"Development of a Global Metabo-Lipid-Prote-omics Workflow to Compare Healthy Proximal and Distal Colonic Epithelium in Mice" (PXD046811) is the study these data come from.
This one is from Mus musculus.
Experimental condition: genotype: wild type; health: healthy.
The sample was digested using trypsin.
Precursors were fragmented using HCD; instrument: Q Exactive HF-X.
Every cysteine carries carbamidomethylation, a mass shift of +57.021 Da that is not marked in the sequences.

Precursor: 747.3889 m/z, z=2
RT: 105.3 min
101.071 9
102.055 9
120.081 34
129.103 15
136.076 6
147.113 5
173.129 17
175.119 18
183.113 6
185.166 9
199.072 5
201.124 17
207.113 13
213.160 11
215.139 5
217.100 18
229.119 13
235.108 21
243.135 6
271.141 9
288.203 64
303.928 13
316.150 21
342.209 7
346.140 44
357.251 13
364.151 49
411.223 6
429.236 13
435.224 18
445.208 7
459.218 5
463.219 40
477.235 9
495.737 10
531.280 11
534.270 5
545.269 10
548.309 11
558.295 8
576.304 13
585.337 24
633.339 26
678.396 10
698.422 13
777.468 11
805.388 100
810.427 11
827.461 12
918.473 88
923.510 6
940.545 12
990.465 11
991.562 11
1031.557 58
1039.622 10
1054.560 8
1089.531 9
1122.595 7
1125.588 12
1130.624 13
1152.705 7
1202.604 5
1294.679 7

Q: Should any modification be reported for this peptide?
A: Modifications to report: none.

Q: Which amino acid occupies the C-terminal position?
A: It is arginine (R).

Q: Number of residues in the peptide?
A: Length: 13 residues.

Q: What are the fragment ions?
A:
- y1+, 175.119
- y2+, 288.203
- y4+, 534.270
- y5+, 633.339
- y7+, 805.388
- y8+, 918.473
- y9+, 1031.557
- y10+, 1130.624
- b2+, 235.108
- b3+, 364.151
- b4+, 463.219
- b5+, 576.304
- b2-H2O+, 217.100
- b3-H2O+, 346.140
- b4-H2O+, 445.208
- b5-H2O+, 558.295
- a2+, 207.113
- a4+, 435.224
- a5+, 548.309
- internal VI-CO, 185.166
- internal EV-CO, 201.124
- internal VI, 213.160
- internal EV, 229.119
- internal SEV, 316.150
- internal SEVI, 429.236
- Imm-E, 102.055
- Imm-F, 120.081

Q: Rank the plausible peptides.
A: FSEVILGDVMDIR
Certainty: 0.99
Other possibilities: n/a
Apparently also in the isolation window: KSDFNGLNNVLVIELGGNPLK, 3+, precursor 747.75. Ions: y1+ 147.113, y3+ 357.251, y6+ 585.337, y7+ 698.422, y8+ 827.461, y9+ 940.545, b9+ 990.465, y10+ 1039.622, b10+ 1089.531, y11+ 1152.705